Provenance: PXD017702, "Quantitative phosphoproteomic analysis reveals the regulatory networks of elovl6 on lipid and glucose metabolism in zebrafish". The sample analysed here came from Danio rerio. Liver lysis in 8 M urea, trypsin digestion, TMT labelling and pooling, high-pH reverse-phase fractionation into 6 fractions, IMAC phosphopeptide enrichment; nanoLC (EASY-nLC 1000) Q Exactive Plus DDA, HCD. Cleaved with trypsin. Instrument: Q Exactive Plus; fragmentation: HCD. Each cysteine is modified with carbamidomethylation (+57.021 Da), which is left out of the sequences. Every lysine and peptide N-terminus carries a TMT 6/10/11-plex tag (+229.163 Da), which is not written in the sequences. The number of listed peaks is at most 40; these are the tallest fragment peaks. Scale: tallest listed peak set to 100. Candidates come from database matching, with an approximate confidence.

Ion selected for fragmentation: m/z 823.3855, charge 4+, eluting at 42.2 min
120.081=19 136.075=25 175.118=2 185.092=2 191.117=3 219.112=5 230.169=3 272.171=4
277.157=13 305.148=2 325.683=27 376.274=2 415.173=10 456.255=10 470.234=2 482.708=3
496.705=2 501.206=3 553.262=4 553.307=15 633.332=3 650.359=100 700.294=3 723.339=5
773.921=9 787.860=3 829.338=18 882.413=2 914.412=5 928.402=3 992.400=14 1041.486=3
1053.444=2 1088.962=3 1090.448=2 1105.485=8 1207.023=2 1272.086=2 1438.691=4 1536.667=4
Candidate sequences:
1) YCM[Oxidation]EYIPESRPSS[Phospho]PTAFALDPPPSPR 0.75
2) YCM[Oxidation]EYIPESRPS[Phospho]SPTAFALDPPPSPR 0.15
The doubt is over which residue is modified.
Ion assignments under the best match: 120.081 imm. F, 136.075 imm. Y, 175.118 y1, 185.092 internal PS, 191.117 internal AF-CO, 219.112 internal AF, 230.169 intact tag, 272.171 y2, 277.157 y5++, 325.683 y6++, 456.255 y4, 470.234 internal PESR, 553.262 b2, 553.307 y5, 633.332 y6-NH3, 650.359 y6, 700.294 b3, 787.860 b10++, 829.338 b4, 914.412 b13-H3PO4++, 928.402 b5-CH4SO, 992.400 b5, 1041.486 b6-CH4SO, 1053.444 b15-H2O++, 1088.962 b16-H2O++, 1105.485 b6, 1207.023 b18++, 1272.086 b20-H3PO4++